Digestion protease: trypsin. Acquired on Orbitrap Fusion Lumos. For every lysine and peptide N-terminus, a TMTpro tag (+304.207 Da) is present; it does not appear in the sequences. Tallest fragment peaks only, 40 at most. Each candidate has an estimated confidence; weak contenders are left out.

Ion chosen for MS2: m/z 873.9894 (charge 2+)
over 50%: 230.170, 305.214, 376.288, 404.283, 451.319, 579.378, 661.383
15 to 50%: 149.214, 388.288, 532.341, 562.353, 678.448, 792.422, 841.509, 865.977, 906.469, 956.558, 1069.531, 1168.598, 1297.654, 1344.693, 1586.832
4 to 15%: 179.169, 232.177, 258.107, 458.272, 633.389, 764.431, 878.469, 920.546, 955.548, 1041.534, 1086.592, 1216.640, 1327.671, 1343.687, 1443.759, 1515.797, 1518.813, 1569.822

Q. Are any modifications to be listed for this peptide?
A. No reportable modification.

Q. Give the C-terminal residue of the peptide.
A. K, lysine.

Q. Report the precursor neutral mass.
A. Neutral mass: 1745.964 Da; formula: (m/z − 1.00728) × 2.

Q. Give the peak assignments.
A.
mz,ion
451.319,y1 +K
579.378,y2 +Q
678.448,y3 +V
841.509,y4 +Y
955.548,y5 +N
1086.592,y6 +M
1343.687,y8 +QE
404.283,b1 +V
532.341,b2 +Q
661.383,b3 +E
792.422,b4 +M
906.469,b5 +N
1069.531,b6 +Y
1168.598,b7 +V
562.353,y2-NH3
376.288,a1
633.389,a3
764.431,a4
878.469,a5
1041.534,a6
258.107,int QE
305.214,intact tag

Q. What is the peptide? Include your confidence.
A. VQEMNYVQK (confident, 99%)

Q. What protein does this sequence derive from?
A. Long-chain-fatty-acid--CoA ligase 4 (Acsl4, Q9QUJ7), residues 389 to 397.